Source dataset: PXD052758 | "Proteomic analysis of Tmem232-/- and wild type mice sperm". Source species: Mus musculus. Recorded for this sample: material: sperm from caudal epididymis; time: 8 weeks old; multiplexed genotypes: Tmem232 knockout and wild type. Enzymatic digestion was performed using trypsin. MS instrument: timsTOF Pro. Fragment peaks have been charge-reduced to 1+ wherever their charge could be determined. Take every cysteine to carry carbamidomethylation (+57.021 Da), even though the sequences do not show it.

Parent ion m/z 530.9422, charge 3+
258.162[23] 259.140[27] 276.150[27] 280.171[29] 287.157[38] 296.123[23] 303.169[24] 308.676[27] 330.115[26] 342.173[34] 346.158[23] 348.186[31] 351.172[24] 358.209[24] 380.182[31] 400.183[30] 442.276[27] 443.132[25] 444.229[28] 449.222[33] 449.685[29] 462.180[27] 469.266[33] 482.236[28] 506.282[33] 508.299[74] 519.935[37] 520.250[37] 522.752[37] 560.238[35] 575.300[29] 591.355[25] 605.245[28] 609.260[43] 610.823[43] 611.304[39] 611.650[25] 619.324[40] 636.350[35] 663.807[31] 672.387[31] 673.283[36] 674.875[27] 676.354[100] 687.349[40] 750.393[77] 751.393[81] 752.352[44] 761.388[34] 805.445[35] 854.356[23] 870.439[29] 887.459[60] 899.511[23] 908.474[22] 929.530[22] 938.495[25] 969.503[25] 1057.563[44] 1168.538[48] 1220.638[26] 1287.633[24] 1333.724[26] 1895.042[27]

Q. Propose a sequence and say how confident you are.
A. WALYAVHNQPHVR, 90%

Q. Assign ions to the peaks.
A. 444.229: y7 2+, 508.299: y4, 610.823: y10 2+, 619.324: y5-NH3, 636.350: y5, 750.393: y6, 870.439: y7-NH3, 887.459: y7, 969.503: y8-NH3, 1057.563: y9, 1220.638: y10, 1333.724: y11

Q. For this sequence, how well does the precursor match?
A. Calc. m/z 530.9478, error -10.5 ppm.